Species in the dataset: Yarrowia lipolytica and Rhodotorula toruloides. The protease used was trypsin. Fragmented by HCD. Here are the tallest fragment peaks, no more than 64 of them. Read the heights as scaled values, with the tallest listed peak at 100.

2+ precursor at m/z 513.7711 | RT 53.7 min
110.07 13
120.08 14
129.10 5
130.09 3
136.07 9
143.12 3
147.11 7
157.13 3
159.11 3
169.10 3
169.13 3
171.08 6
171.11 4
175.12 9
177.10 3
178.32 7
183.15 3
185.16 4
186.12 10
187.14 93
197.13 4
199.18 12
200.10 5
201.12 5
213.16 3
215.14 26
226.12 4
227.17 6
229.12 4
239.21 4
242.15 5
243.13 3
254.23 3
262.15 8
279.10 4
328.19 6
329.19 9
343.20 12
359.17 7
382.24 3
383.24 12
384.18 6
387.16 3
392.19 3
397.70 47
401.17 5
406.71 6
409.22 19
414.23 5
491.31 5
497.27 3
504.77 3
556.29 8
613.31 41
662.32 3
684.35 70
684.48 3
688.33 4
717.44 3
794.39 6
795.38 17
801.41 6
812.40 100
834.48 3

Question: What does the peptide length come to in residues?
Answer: The peptide is 9 residues long.

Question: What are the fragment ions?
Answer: 175.12 y1 | 262.15 y2 | 409.22 y3 | 556.29 y4 | 613.31 y5 | 684.35 y6 | 812.40 y7 | 406.71 y7 2+ | 215.14 b2 | 343.20 b3 | 414.23 b4 | 392.19 y3-NH3 | 794.39 y7-H2O | 795.38 y7-NH3 | 397.70 y7-H2O 2+ | 197.13 b2-H2O | 187.14 a2 | 504.77 precursor-H2O 2+ | 200.10 QA internal | 242.15 LQ internal | 120.08 immonium F

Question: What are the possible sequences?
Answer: TLQAGFFSR
Probability: 0.99
Other possibilities: none

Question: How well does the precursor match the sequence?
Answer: The calculated m/z is 513.7720, so the error is -1.7 ppm.

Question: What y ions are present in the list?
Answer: y1, y2, y3, y4, y5, y6 and y7.